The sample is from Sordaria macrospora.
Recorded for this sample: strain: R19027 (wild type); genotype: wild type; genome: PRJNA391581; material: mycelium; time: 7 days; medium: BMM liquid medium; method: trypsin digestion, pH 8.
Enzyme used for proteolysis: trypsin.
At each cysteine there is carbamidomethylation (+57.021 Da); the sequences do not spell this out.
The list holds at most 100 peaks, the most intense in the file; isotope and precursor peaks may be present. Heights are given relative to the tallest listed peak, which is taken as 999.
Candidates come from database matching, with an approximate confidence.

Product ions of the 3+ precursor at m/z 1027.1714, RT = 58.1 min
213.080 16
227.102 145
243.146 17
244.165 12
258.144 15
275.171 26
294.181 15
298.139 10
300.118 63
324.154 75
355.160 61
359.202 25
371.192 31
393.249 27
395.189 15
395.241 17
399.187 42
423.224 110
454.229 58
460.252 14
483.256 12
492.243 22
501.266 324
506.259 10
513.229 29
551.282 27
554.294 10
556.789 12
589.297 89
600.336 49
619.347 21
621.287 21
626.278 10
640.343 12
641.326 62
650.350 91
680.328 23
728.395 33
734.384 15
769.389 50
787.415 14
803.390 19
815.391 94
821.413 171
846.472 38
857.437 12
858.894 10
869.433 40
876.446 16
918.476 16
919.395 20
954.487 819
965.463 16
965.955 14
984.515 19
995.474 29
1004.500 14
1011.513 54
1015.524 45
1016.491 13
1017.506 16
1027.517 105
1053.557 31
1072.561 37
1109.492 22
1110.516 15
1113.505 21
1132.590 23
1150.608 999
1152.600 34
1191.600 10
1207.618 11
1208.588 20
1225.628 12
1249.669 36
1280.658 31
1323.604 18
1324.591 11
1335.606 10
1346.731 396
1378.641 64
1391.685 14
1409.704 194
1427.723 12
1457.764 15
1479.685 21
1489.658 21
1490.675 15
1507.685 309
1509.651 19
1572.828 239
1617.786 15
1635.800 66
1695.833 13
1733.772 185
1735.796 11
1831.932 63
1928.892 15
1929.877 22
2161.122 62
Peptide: SPDVNKPT[Phospho]PPPPAEPEPVPVPEQVPEQK (very strong, 98%)
Modified residues: phosphorylation on T8; Molecular formula: C135H212N33O47P; Error: -0.9 ppm; Explained intensity: 84%; Protein match: Chitin biosynthesis protein CHS5 (SMACR_05204, A0A8S8ZQU9); Observed mass: 3078.492 Da
Ions assigned: 227.102 (int(EP)), 243.146 (int(NK)), 258.144 (y2-NH3), 275.171 (y2), 294.181 (int(PVP)), 298.139 (int(PAE)), 300.118 (b3), 324.154 (int(PEP)), 355.160 (int(PEQ)), 371.192 (a4), 393.249 (int(PVPV)), 399.187 (b4), 423.224 (int(PEPV)), 454.229 (int(VPEQ)), 460.252 (int(PPPPA)), 483.256 (y4-H2O), 492.243 (int(PPPAE)), 501.266 (y4), 513.229 (b5), 551.282 (int(PVPEQ)), 554.294 (int(PDVNK)), 556.789 (b11-H3PO4^2+), 589.297 (int(PPPPAE)), 600.336 (y5), 619.347 (int(PEPVPV)), 621.287 (int(PPAEPE)), 641.326 (b6), 650.350 (int(PVPEQV)), 680.328 (int(PEQVPE)), 728.395 (y6), 821.413 (b8-H3PO4), 857.437 (y7), 918.476 (b9-H3PO4), 919.395 (b8), 954.487 (y8), 965.463 (b18^2+), 1015.524 (b10-H3PO4), 1053.557 (y9), 1113.505 (b10), 1132.590 (y10-H2O), 1150.608 (y10), 1191.600 (b23-H3PO4^2+), 1249.669 (y11), 1280.658 (b13-H3PO4), 1346.731 (y12), 1378.641 (b13), 1409.704 (b14-H3PO4), 1457.764 (y13-H2O), 1479.685 (a14), 1489.658 (b14-H2O), 1507.685 (b14), 1572.828 (y14), 1635.800 (b16-H3PO4), 1733.772 (b16), 1831.932 (b18-H3PO4), 2161.122 (y20)